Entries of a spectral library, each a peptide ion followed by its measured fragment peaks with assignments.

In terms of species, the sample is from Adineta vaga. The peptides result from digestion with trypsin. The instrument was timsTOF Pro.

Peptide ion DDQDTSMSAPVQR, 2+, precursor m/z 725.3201
<pre>
- [310.103,50]
- [359.121,167] b3
- [387.115,63]
- [415.145,73]
- [450.248,188]
- [457.121,123] b4-NH3
- [474.146,298] b4
- [482.274,59] y4-NH3
- [499.299,999] y4
- [530.175,49]
- [534.289,100]
- [557.187,96] b5-H2O
- [558.176,80]
- [570.336,438] y5
- [575.194,312] b5
- [577.809,55]
- [600.192,59]
- [601.286,56] y11-H2O²⁺
- [601.790,96]
- [604.963,48]
- [626.202,52]
- [627.195,85]
- [644.216,217] b6-H2O
- [657.369,932] y6
- [662.228,146] b6
- [662.356,48]
- [682.781,76]
- [686.782,53]
- [695.786,89]
- [696.287,92]
- [704.795,159]
- [705.377,48]
- [708.298,52]
- [716.312,91] parent-H2O²⁺
- [716.813,115] parent-H2O²⁺ iso1
- [717.275,60]
- [717.804,68]
- [727.385,71]
- [740.221,48]
- [753.389,58]
- [757.241,56]
- [766.269,56]
- [766.877,57]
- [771.386,81] y7-NH3
- [775.260,152] b7-H2O
- [780.375,120]
- [788.408,587] y7
- [793.269,78] b7
- [802.432,270]
- [820.255,55]
- [858.421,49] y8-NH3
- [872.939,91]
- [875.440,833] y8
- [899.485,405]
- [907.449,130]
- [915.317,59]
- [915.957,71]
- [916.459,96]
- [970.516,81]
- [976.484,358] y9
- [978.484,54]
- [1000.495,79]
- [1067.571,81]
- [1091.515,268] y10
</pre>
Chance of being right: 99%

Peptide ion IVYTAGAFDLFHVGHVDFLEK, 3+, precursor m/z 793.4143
<pre>
- [230.112,138] internal TAG
- [244.089,99]
- [247.104,90]
- [258.144,97] y2-H2O
- [286.175,117]
- [293.111,95]
- [344.155,119]
- [346.204,91]
- [367.232,122]
- [389.223,133]
- [417.215,90]
- [425.279,95]
- [457.241,93]
- [462.205,89]
- [469.207,116]
- [520.310,100]
- [522.318,101]
- [530.302,138] b5-H2O
- [548.283,82]
- [566.334,94]
- [577.331,137]
- [588.253,83]
- [590.814,96] y10²⁺
- [623.398,104]
- [645.071,94]
- [651.335,302] y5
- [697.338,113]
- [721.397,90]
- [721.889,159]
- [726.312,90]
- [743.369,117]
- [750.397,231] y6
- [768.400,86]
- [769.238,97]
- [778.399,151] y13²⁺
- [795.375,192]
- [795.433,431]
- [804.508,121]
- [852.450,109]
- [853.428,101]
- [877.459,84]
- [879.418,111]
- [887.453,163] y7
- [889.918,163]
- [897.454,93]
- [915.960,769] y16²⁺
- [916.469,960] y16²⁺ iso1
- [937.482,107]
- [944.485,464] y8
- [945.962,89]
- [951.483,737] y17²⁺
- [1001.998,545] y18²⁺
- [1002.512,912]
- [1003.573,105]
- [1042.525,111]
- [1053.514,94]
- [1069.017,86]
- [1074.547,93] y19-H2O²⁺
- [1083.537,999] y19²⁺
- [1126.729,159]
- [1127.729,291]
- [1133.071,139] y20²⁺
- [1134.082,157]
- [1180.615,244] y10
</pre>
Chance of being right: 99%

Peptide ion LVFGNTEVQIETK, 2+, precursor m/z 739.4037
<pre>
- [226.120,95]
- [357.215,278]
- [359.194,197] y3-H2O
- [377.207,366] y3
- [385.256,149]
- [387.228,179]
- [469.203,186]
- [472.237,234] internal QIET
- [486.203,120]
- [490.288,307] y4
- [509.265,124]
- [522.773,134] y9-NH3²⁺
- [531.287,120] b5
- [532.206,149]
- [545.204,106]
- [545.283,432]
- [549.802,111]
- [558.807,102]
- [585.409,121]
- [601.322,116] y5-NH3
- [603.282,111]
- [616.315,166]
- [618.347,664] y5
- [624.317,490] y11-H2O²⁺
- [624.815,633] y11-NH3²⁺
- [633.323,563] y11²⁺
- [640.316,174]
- [643.844,125]
- [645.289,133]
- [660.313,292]
- [682.356,96]
- [682.401,106]
- [682.856,129] y12²⁺
- [688.336,155]
- [700.368,116]
- [708.884,105]
- [717.414,999] y6
- [721.386,230]
- [730.868,296]
- [758.359,125]
- [761.386,171] b7
- [773.401,272]
- [776.365,212]
- [801.474,107]
- [819.420,155]
- [834.476,215]
- [835.476,233]
- [846.457,862] y7
- [872.423,139]
- [889.442,107]
- [898.536,529]
- [920.466,244]
- [947.501,622] y8
- [985.571,212]
- [1007.500,245]
- [1061.544,469] y9
- [1072.603,450]
- [1093.657,129]
- [1101.549,217] y10-NH3
- [1118.568,775] y10
- [1122.525,466]
- [1235.613,262]
- [1248.608,145] y11-NH3
- [1265.633,635] y11
</pre>
Chance of being right: 99%

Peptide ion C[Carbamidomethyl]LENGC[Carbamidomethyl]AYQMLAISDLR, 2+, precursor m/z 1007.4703
<pre>
- [246.128,112] a2
- [274.123,147] b2
- [288.204,58] y2
- [356.194,47]
- [388.257,59]
- [403.150,73]
- [403.166,200] b3
- [403.232,84] y3
- [419.240,49]
- [439.231,46]
- [472.186,83]
- [474.235,45]
- [490.264,420] y4
- [491.261,158]
- [517.210,104] b4
- [531.237,42]
- [549.183,51]
- [562.295,76]
- [573.271,52]
- [574.233,79] b5
- [577.334,62]
- [590.291,42]
- [591.258,70]
- [603.346,242] y5
- [604.348,249]
- [605.262,42]
- [669.334,43]
- [674.384,580] y6
- [676.388,79]
- [696.276,46]
- [703.376,64]
- [714.288,71]
- [717.231,119] b6-NH3
- [727.413,42]
- [734.261,93] b6
- [757.419,44]
- [760.269,71]
- [777.312,74]
- [787.468,407] y7
- [788.270,61] b7-NH3
- [805.299,52] b7
- [806.291,59]
- [871.407,52]
- [915.475,42]
- [918.512,394] y8
- [932.486,58]
- [953.938,57]
- [968.359,61] b8
- [975.925,43]
- [998.453,81] parent-H2O²⁺
- [998.956,175] parent-NH3²⁺
- [999.973,72]
- [1009.221,72]
- [1009.503,999]
- [1015.530,67]
- [1046.572,254] y9
- [1096.423,65] b9
- [1131.090,45]
- [1199.638,47]
- [1209.625,115] y10
- [1215.640,63]
- [1281.686,66]
- [1497.719,51] y13
- [1499.726,51]
</pre>
Chance of being right: 99%